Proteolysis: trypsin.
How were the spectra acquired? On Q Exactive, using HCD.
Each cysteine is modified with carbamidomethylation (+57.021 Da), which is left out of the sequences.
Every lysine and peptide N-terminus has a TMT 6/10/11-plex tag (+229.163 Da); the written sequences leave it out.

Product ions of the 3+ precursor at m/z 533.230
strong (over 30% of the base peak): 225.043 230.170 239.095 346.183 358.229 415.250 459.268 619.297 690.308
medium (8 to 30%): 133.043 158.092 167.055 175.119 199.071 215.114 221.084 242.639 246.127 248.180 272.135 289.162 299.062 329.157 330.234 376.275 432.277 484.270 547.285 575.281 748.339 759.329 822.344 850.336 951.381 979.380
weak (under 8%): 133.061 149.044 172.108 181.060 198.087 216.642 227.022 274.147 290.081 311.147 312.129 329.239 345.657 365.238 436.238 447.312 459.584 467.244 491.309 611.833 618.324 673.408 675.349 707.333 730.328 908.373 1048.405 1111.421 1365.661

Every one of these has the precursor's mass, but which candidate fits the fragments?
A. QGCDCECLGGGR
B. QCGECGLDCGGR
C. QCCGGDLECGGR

Choice A (QGCDCECLGGGR).

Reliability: 99%
Explained peaks:
  175.12 y1
  289.16 y3
  346.18 y4
  459.27 y5
  619.30 y6
  748.34 y7
  908.37 y8
  358.23 b1
  415.25 b2
  575.28 b3
  690.31 b4
  850.34 b5
  979.38 b6
  158.09 y1-NH3
  215.11 y2-NH3
  272.14 y3-NH3
  329.16 y4-NH3
  730.33 y7-H2O
  330.23 a1
  547.29 a3
  822.34 a5
  951.38 a6
  290.08 CE internal
  133.04 imm C(cam)
  230.17 tag ion